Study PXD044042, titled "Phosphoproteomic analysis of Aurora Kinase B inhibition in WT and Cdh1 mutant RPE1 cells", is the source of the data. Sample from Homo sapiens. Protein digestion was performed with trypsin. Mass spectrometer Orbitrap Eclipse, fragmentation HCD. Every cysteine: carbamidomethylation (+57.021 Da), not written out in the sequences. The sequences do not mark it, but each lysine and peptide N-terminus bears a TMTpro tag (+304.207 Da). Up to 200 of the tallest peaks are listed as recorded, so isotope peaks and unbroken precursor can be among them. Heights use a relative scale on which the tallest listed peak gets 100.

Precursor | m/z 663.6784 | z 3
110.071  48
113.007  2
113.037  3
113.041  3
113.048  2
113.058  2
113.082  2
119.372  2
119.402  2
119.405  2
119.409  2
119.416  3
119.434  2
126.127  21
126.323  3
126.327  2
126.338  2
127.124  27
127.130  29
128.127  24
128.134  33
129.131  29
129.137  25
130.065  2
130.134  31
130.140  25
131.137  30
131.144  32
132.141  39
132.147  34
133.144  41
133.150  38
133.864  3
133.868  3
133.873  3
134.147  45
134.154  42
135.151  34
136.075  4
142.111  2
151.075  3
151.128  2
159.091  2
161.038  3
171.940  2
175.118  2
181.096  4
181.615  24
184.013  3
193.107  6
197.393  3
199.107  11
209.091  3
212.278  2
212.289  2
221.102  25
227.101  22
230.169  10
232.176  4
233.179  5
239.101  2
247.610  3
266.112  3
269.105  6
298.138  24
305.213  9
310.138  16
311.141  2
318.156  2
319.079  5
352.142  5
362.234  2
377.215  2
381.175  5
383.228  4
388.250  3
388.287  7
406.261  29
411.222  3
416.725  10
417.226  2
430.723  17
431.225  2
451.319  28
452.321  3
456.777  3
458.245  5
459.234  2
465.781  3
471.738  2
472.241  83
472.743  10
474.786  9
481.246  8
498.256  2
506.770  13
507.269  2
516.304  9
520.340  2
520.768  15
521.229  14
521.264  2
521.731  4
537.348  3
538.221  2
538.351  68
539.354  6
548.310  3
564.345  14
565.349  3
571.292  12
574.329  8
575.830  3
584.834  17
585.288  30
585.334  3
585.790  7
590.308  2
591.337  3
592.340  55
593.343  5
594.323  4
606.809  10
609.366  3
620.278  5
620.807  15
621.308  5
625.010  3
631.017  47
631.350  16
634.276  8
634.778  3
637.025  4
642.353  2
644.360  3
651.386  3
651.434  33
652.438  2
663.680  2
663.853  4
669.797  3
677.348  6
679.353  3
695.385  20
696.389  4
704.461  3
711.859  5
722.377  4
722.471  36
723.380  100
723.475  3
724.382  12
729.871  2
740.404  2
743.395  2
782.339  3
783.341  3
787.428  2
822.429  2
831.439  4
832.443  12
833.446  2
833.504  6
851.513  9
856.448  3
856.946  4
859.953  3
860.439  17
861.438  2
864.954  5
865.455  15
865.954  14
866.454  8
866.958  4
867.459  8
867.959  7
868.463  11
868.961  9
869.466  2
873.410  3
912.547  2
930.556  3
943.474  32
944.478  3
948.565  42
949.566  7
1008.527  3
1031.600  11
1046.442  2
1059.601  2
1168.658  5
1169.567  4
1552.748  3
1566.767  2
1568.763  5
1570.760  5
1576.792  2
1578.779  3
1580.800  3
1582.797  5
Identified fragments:
451.32	y1 +K
538.35	y2 +S
651.43	y3 +L
722.47	y4 +A
851.51	y5 +E
948.57	y6 +P
474.79	y6(2+)
406.26	b1 +T
592.34	b2 +W
723.38	b3 +M
860.44	b4 +H
430.72	b4(2+)
521.23	b5(2+) +T[+79.9663]
634.28	b7(2+) +PE
669.80	b8(2+) +A
520.34	y2-H2O
704.46	y4-H2O
833.50	y5-H2O
930.56	y6-H2O
465.78	y6-H2O(2+)
1031.60	y7-H3PO4
516.30	y7-H3PO4(2+)
1168.66	y8-H3PO4
584.83	y8-H3PO4(2+)
743.40	y10-H3PO4(2+)
574.33	b2-H2O
943.47	b5-H3PO4
472.24	b5-H3PO4(2+)
520.77	b6-H3PO4(2+)
1169.57	b7-H3PO4
585.29	b7-H3PO4(2+)
620.81	b8-H3PO4(2+)
677.35	b9-H3PO4(2+)
564.35	a2
695.39	a3
832.44	a4
631.02	prec-H3PO4(3+)
199.11	internal PE-CO
209.09	internal PE-H2O
227.10	internal PE
269.11	internal MH
298.14	internal PEA
319.08	internal HT[+79.9663]
411.22	internal PEAL
498.26	internal PEALS
110.07	imm H
159.09	imm W
305.21	whole tag
126.13	reporter ion
127.12	reporter ion
127.13	reporter ion
128.13	reporter ion
128.13	reporter ion
129.13	reporter ion
129.14	reporter ion
130.13	reporter ion
130.14	reporter ion
131.14	reporter ion
131.14	reporter ion
132.14	reporter ion
132.15	reporter ion
133.14	reporter ion
133.15	reporter ion
134.15	reporter ion
134.15	reporter ion
135.15	reporter ion
431.23	b4(2+) M+1
452.32	y1 M+1
472.74	b5-H3PO4(2+) M+1
521.26	b6-H3PO4(2+) M+1
521.73	b5(2+) M+1
539.35	y2 M+1
565.35	a2 M+1
585.33	y8-H3PO4(2+) M+1
585.79	b7-H3PO4(2+) M+1
593.34	b2 M+1
621.31	b8-H3PO4(2+) M+1
631.35	prec-H3PO4(3+) M+1
634.78	b7(2+) M+1
652.44	y3 M+1
696.39	a3 M+1
723.48	y4 M+1
724.38	b3 M+1
833.45	a4 M+1
861.44	b4 M+1
944.48	b5-H3PO4 M+1
949.57	y6 M+1
Hits:
1) TWMHT[+79.9663]PEALSK	99%
Modifications: phosphorylation on T5; Elemental formula: C74[13C]14H140N17[15N]4O26PS; Theoretical neutral mass: 1988.0088 Da; Explained intensity: 77%; Source protein: PTB domain-containing engulfment adapter protein 1 (GULP1, Q9UBP9); Residues: 12-22; Organism: Homo sapiens